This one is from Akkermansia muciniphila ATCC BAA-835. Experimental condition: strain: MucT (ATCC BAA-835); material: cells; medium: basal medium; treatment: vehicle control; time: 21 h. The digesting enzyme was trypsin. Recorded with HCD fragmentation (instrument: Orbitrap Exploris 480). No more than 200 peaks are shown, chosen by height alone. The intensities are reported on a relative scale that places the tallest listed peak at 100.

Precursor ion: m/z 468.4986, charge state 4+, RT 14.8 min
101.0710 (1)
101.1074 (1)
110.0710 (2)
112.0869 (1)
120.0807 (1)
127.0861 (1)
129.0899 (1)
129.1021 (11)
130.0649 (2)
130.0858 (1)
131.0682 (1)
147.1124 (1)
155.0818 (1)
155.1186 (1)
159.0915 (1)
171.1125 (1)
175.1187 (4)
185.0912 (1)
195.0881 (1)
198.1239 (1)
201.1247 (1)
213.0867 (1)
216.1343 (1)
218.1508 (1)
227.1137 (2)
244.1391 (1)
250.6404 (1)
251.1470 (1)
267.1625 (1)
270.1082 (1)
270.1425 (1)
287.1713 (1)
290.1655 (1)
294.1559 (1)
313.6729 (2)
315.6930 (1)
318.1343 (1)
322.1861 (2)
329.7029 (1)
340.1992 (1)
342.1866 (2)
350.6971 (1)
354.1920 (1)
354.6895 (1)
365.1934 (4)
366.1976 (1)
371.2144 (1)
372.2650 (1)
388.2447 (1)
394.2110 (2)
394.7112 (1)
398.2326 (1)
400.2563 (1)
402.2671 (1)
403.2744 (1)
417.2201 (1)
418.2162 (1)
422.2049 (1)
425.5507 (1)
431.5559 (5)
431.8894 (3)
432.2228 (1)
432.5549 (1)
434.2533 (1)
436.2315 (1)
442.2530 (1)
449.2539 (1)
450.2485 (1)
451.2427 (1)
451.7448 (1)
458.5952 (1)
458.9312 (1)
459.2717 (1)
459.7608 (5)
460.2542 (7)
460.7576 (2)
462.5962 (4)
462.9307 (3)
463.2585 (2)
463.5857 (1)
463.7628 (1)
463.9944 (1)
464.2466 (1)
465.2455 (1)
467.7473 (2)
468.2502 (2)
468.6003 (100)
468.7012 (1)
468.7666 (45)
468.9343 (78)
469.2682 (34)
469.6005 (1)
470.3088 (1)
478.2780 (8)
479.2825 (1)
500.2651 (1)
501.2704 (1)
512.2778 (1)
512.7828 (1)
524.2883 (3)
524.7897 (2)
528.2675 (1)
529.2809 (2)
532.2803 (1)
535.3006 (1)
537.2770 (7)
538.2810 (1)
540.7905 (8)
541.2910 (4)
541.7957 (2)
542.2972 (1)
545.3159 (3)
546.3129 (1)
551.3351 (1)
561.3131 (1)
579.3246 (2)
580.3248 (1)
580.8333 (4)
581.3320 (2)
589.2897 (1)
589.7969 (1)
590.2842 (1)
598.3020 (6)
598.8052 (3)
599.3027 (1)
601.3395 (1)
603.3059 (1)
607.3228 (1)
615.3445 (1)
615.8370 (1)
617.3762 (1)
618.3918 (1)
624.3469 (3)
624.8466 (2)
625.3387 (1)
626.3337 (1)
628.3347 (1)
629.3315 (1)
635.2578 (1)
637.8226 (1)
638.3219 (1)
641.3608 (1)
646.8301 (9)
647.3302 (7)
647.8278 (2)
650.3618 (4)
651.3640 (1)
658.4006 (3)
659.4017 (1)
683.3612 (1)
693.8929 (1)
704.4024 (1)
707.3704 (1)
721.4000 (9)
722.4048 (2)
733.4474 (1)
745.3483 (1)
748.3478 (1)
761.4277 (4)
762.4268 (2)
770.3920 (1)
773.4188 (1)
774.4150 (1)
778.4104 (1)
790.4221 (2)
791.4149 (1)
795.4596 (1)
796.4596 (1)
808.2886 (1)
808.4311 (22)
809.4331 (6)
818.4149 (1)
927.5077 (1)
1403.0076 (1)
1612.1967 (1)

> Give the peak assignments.
175.12 y(1) +R, 417.22 y(3) +NQ, 545.32 y(4) +K, 658.40 y(5) +I, 329.70 y(5)++, 795.46 y(6) +H, 398.23 y(6)++, 512.28 y(8)++ +PM, 540.79 y(9)++ +G, 598.30 y(10)++ +D, 646.83 y(11)++ +P, 431.56 y(11)+++, 195.09 b(2) +HG, 294.16 b(3) +V, 365.19 b(4) +A, 478.28 b(5) +L, 579.32 b(6) +T, 290.17 b(6)++, 532.28 y(9)-NH3++, 637.82 y(11)-H2O++, 638.32 y(11)-NH3++, 561.31 b(6)-H2O, 463.99 p-H2O++++, 464.25 p-NH3++++, 270.11 internal PDG, 635.26 internal PDGPMH, 101.07 immonium Q, 101.11 immonium K, 110.07 immonium H, 112.09 immonium R-NH3, 366.20 b(4) isotope, 431.89 y(11)+++ isotope, 432.22 y(11)+++ 2nd isotope, 432.55 y(11)+++ 3rd isotope, 479.28 b(5) isotope, 512.78 y(8)++ isotope, 541.29 y(9)++ isotope, 541.80 y(9)++ 2nd isotope, 542.30 y(9)++ 3rd isotope, 580.32 b(6) isotope, 598.81 y(10)++ isotope, 599.30 y(10)++ 2nd isotope, 647.33 y(11)++ isotope, 647.83 y(11)++ 2nd isotope, 659.40 y(5) isotope, 796.46 y(6) isotope

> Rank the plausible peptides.
HGVALTPDGPMHIKNQR (99%)
Probably mixed in: SRILFSGPSAGRR, charge 3, m/z 468.60; its peaks: 244.14 b(2), 388.24 y(3), 470.31 b(4), 546.31 y(5), 617.38 b(5), 761.43 b(7)